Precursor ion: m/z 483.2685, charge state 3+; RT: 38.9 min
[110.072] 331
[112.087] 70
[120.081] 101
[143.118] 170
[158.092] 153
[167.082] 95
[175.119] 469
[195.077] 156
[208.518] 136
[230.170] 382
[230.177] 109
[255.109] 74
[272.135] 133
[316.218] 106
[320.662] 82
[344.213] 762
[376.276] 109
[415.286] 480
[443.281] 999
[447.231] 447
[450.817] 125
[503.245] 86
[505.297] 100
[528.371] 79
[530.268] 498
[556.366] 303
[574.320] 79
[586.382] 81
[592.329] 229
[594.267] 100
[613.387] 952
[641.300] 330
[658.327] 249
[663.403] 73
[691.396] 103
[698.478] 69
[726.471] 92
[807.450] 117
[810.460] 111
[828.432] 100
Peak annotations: b2 at 443.281, b4 at 613.387, b1 at 344.213, y5-64 at 530.268, a2 at 415.286, y1 at 175.119, y4 at 447.231, cleaved tag at 230.170, b3 at 556.366, y6-64 at 658.327, y1-17 at 158.092, y2-17 at 272.135, a1 at 316.218, y8-64 at 828.432, y5 at 594.267, b5 at 726.471, a3 at 528.371, Imm-R-17 at 112.087, a5 at 698.478
What it could be:
1. [TMT6plex]-NVIGLQM[Oxidation]GTNR, 0.99
Formula: C57[13C]4H107N18[15N]O19S
Calculated monoisotopic mass: 1446.7816 Da
Backbone bonds with an ion: 8 of 10
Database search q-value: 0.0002
Precursor neutral mass: 1446.784 Da
Residues the ladder does not order: G8-N10

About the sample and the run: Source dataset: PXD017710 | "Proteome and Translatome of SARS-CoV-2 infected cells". Species of origin: Homo sapiens. Sample conditions: run type: fraction series; material: cells; fraction: 7. Enzyme: trypsin. Precursors were fragmented using HCD; instrument: Q Exactive HF.